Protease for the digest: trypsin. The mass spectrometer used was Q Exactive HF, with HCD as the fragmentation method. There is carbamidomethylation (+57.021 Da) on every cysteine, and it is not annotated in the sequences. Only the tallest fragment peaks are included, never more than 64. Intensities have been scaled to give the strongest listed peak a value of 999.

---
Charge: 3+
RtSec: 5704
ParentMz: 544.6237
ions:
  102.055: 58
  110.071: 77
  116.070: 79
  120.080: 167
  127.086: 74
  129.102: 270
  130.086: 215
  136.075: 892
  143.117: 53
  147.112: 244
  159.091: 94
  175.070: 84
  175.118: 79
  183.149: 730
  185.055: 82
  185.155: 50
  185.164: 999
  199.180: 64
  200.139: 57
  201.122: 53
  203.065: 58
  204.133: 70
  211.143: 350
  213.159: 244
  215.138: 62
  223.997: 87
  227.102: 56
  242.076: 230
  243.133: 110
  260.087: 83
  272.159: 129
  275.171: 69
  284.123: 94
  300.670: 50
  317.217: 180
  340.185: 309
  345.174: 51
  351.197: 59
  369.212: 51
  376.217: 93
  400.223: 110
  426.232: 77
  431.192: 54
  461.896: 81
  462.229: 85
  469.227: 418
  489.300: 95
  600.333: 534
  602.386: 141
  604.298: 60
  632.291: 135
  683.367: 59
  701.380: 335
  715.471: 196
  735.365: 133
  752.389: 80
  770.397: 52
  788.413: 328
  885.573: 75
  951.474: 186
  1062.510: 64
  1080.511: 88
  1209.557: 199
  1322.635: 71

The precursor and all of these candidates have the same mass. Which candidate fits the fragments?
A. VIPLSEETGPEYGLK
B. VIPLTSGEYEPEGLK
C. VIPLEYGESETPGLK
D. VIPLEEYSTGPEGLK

VIPLEEYSTGPEGLK, labeled D. Matched fragment ions of the b and y series: 5 for A, 6 for B, 6 for C and 13 for D.

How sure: 99%
Fragment annotation: 185.164 is a2; 136.075 is immonium Y; 183.149 is internal-IP-CO; 600.333 is y6; 469.227 is internal-PLEE; 211.143 is internal-IP; 701.380 is y7; 788.413 is y8; 340.185 is internal-PLE; 129.102 is y1-H2O; 213.159 is b2; 147.112 is y1; 130.086 is y1-NH3; 1209.557 is y11; 951.474 is y9; 317.217 is y3; 632.291 is internal-PLEEY; 272.159 is y5++; 243.133 is internal-LE; 284.123 is internal-GPE; 1080.511 is y10; 1322.635 is y12; 1062.510 is y10-H2O; 215.138 is internal-LE-CO; 351.197 is y7++; 683.367 is y7-H2O; 102.055 is immonium E; 227.102 is internal-PE; 770.397 is y8-H2O; 300.670 is y6++
Further peaks fit a co-eluting peptide: DSGLLILTAGK [z=2] - 203.065 is b2; 204.133 is y2; 260.087 is b3; 275.171 is y3; 376.217 is y4; 489.300 is y5; 602.386 is y6; 715.471 is y7; 885.573 is y9